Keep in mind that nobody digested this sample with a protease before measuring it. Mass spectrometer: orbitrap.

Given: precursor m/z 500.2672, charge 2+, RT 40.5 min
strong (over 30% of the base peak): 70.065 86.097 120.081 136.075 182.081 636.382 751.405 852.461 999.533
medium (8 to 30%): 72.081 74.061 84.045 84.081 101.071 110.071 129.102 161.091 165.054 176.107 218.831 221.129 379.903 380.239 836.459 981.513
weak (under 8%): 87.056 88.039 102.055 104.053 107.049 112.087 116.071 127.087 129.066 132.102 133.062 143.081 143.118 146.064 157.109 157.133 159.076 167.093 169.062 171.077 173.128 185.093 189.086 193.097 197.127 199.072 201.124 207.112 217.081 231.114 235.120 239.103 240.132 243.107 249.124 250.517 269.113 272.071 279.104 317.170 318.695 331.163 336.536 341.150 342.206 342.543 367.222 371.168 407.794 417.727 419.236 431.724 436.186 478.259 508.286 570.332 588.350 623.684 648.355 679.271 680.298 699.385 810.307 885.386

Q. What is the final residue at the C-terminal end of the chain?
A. Tyrosine, symbol Y.

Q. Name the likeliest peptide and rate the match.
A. FTDKRIGY
Reliability: almost certain, 99%

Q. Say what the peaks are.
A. imm. T 74.061, imm. K-NH3 84.081, imm. L/I 86.097, imm. D 88.039, imm. R-NH3 112.087, imm. F 120.081, imm. Y 136.075, y1 182.081, int. TD-CO 189.086, int. TD-H2O 199.072, int. TD 217.081, a2 221.129, b2-H2O 231.114, y2 239.103, b2 249.124, y5++ 318.695, y7-H2O++ 417.727, y4 508.286, y5 636.382, b5 648.355, y6 751.405, y7 852.461, p 999.533